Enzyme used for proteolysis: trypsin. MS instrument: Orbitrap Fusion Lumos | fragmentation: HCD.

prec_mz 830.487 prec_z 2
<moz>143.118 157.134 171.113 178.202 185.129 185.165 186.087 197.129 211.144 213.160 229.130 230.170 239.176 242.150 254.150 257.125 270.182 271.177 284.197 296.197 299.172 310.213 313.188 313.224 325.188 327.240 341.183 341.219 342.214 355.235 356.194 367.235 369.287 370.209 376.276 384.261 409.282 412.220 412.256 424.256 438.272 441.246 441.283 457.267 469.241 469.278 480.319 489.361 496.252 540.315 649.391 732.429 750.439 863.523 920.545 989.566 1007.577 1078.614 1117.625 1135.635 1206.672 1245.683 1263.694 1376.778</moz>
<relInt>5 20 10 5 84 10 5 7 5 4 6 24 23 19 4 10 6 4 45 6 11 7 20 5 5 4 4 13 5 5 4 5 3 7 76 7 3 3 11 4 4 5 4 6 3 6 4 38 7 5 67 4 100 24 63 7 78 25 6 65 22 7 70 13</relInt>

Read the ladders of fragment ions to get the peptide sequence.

The precursor ion at m/z 830.487 carries charge 2+, so its neutral mass is 1658.959 Da.

Stepping through the y ions from the C-terminus, beginning from water plus a proton (19.018):
y1 376.276: +357.258 = K(+229.16)
y2 489.361: +113.085 = L/I
y3 649.391: +160.030 = C(+57.02)
y4 750.439: +101.048 = T
y5 863.523: +113.084 = L/I
y6 920.545: +57.022 = G
y7 1007.577: +87.032 = S
y8 1078.614: +71.037 = A
y9 1135.635: +57.021 = G
y10 1206.672: +71.037 = A
y11 1263.694: +57.022 = G
y12 1376.778: +113.084 = L/I
MH+ minus the last y ion: 283.19 = an unresolved gap

The b-ion series, read from the N-terminus, with a start of 1.007 (one proton):
b2 185.129: +184.122 = a gap that may be A + L/I (this step gives no order)
b3 284.197: +99.068 = V

Putting the steps together: (184.122 Da)VLGAGASGLTC[Carbamidomethyl]LK[TMT6plex]. This is not a full sequence. L = Leu or Ile.

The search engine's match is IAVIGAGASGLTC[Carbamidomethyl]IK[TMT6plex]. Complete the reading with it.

IA accounts for the 184.122 gap (calc. 184.121).
The whole peptide comes to 1658.959 Da, against 1658.959 measured.

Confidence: secure
Peak identities: 143.118 [internal-AV-CO]; 157.134 [a2]; 171.113 [internal-AV]; 185.129 [b2]; 185.165 [internal-VI-CO]; 186.087 [internal-GAG]; 213.160 [internal-VI]; 230.170 [cleaved tag]; 242.150 [internal-IGA]; 257.125 [internal-GAGA]; 270.182 [internal-VIG]; 284.197 [b3]; 299.172 [internal-IGAG]; 341.219 [internal-AVIG]; 376.276 [y1]; 489.361 [y2]; 649.391 [y3]; 732.429 [y4-H2O]; 750.439 [y4]; 863.523 [y5]; 920.545 [y6]; 989.566 [y7-H2O]; 1007.577 [y7]; 1078.614 [y8]; 1117.625 [y9-H2O]; 1135.635 [y9]; 1206.672 [y10]; 1245.683 [y11-H2O]; 1263.694 [y11]; 1376.778 [y12]